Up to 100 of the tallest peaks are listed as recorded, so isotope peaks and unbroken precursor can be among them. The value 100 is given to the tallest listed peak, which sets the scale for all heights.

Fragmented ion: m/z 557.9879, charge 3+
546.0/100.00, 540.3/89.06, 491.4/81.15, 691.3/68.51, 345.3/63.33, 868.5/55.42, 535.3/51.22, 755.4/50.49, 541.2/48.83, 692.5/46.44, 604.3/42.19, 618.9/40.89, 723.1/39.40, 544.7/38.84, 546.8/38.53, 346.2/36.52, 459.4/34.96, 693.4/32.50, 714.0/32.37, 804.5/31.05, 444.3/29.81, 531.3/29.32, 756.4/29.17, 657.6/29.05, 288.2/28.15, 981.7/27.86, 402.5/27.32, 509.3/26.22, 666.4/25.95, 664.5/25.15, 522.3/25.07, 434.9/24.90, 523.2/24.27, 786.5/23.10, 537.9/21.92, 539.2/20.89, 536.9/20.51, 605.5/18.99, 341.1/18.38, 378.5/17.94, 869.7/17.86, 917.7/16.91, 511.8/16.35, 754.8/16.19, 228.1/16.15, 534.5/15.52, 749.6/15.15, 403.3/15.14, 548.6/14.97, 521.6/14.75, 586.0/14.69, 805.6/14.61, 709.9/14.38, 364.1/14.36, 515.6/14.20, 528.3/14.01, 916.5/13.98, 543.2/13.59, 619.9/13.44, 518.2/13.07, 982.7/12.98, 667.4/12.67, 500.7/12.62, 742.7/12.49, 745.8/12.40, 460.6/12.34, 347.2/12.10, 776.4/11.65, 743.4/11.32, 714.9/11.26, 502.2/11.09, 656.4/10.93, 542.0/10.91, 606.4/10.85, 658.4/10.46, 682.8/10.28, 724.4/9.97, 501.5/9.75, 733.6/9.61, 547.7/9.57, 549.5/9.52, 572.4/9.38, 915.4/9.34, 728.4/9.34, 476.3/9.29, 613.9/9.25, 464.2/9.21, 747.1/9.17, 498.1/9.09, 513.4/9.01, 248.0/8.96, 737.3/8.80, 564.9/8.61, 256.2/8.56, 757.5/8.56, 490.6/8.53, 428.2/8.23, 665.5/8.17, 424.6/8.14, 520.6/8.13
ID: AGVISDLVLLSC[Carbamidomethyl]VGIR
ID confidence: firm
Mods: carbamidomethylation on C12
Calculated mass: 1670.9389 Da
Share of listed intensity explained: 36%
Bonds covered: 12 of 15
Protein match: acetylglutamate kinase (CHLRE_01g015000v5, A8HPI1)
Species: Chlamydomonas reinhardtii
Order taken from the database: A1-V3, D6-L7
Peak assignments: 228.1 = b3 | 288.2 = y2 | 345.3 = y3 | 378.5 = b8^2 | 428.2 = b5 | 434.9 = b9^2 | 444.3 = y4 | 459.4 = y8^2 | 491.4 = b10^2 | 604.3 = y5 | 605.5 = y5 isotope | 656.4 = b7 | 664.5 = b13^2 | 666.4 = y12^2 | 691.3 = y6 | 723.1 = y13^2 | 749.6 = b15^2 | 755.4 = b8 | 756.4 = b8 isotope | 804.5 = y7 | 805.6 = y7 isotope | 868.5 = b9 | 869.7 = b9 isotope | 981.7 = b10 | 982.7 = b10 isotope

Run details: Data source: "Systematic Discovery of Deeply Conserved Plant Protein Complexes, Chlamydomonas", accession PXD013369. Sample organism: Chlamydomonas reinhardtii. The sample: run type: fraction series; strain: UTEX 2337 (cell wall-less); material: whole cells; extract: nuclear extract (CelLytic PN kit); method: size exclusion fractionation (BioSep-SEC-s4000), Orbitrap Fusion; fraction: 27. Peptides were produced with trypsin as the protease. Expect fragment mass errors of up to 0.5 m/z.